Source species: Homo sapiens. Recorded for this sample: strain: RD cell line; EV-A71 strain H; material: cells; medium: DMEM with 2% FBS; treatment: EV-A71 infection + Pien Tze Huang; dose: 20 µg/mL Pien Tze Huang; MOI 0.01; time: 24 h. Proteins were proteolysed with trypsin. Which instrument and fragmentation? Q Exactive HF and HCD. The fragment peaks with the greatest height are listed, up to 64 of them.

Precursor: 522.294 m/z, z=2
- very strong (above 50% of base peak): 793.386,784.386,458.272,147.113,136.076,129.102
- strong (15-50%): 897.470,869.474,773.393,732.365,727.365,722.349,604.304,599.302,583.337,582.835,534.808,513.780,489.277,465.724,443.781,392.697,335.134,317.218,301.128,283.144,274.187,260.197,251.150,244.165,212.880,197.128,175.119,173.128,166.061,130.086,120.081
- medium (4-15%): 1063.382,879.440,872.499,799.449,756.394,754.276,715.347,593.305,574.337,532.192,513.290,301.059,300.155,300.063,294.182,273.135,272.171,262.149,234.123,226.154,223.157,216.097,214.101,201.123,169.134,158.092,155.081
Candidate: RAQGWQGLK [high]
Mods: none
Molecular formula: C46H74N16O12
Calculated mass: 1042.5672 Da
Cleavages seen: 4 of 8
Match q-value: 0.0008
From protein: Peptidyl-prolyl cis-trans isomerase D (PPID, Q08752)
Order not shown by the fragments: R1-W5
Labelled peaks: 147.113 [y1] | 260.197 [y2] | 317.218 [y3] | 599.302 [b5] | 300.155 [b5^2] | 727.365 [b6] | 784.386 [b7] | 392.697 [b7^2] | 897.470 [b8] | 129.102 [y1-H2O] | 130.086 [y1-NH3] | 756.394 [a7] | 869.474 [a8] | 513.290 [p-H2O^2] | 513.780 [p-NH3^2]